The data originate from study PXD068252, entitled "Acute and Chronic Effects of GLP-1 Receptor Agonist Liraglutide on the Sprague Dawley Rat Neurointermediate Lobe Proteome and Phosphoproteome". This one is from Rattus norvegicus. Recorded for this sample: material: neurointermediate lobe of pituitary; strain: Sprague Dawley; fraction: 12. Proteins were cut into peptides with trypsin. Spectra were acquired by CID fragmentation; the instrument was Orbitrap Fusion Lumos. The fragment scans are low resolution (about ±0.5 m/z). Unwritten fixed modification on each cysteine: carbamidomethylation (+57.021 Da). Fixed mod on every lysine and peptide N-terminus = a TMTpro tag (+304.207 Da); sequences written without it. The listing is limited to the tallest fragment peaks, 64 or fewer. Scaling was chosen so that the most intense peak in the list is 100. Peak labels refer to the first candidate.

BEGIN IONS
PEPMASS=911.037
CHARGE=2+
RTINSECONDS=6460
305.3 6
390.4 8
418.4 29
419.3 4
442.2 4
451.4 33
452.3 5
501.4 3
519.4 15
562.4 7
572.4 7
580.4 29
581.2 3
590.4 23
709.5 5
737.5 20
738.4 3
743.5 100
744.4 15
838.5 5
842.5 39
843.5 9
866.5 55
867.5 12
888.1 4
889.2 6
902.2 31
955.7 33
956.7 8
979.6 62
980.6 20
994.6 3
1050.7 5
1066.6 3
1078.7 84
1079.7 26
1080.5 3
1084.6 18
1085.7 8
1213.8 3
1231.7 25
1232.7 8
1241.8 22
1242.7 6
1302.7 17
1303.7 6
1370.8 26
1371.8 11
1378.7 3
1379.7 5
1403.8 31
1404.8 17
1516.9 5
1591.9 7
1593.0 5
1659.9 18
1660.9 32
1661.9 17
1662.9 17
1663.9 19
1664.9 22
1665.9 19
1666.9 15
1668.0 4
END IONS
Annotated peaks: 451.4 is y1 +K | 580.4 is y2 +E | 743.5 is y3 +Y | 842.5 is y4 +V | 955.7 is y5 +L | 1084.6 is y6 +E | 1231.7 is y7 +F | 1302.7 is y8 +A | 1403.8 is y9 +T | 418.4 is b1 +L | 519.4 is b2 +T | 590.4 is b3 +A | 737.5 is b4 +F | 866.5 is b5 +E | 979.6 is b6 +L | 1078.7 is b7 +V | 1241.8 is b8 +Y | 1370.8 is b9 +E | 1066.6 is y6-H2O | 501.4 is b2-H2O | 572.4 is b3-H2O | 390.4 is a1 | 709.5 is a4 | 838.5 is a5 | 1050.7 is a7 | 902.2 is p-H2O++ | 419.3 is b1 iso1 | 452.3 is y1 iso1 | 738.4 is b4 iso1 | 744.4 is y3 iso1 | 843.5 is y4 iso1 | 867.5 is b5 iso1 | 956.7 is y5 iso1 | 980.6 is b6 iso1 | 1079.7 is b7 iso1 | 1085.7 is y6 iso1 | 1232.7 is y7 iso1 | 1242.7 is b8 iso1 | 1303.7 is y8 iso1 | 1371.8 is b9 iso1 | 1404.8 is y9 iso1
What it could be:
#1 LTAFELVYEK (confidence 0.99)
Molecular formula: C74[13C]14H139N13[15N]4O23
Monoisotopic mass: 1820.0581 Da
Bond coverage: 9 of 9
Neutral mass: 1820.059 Da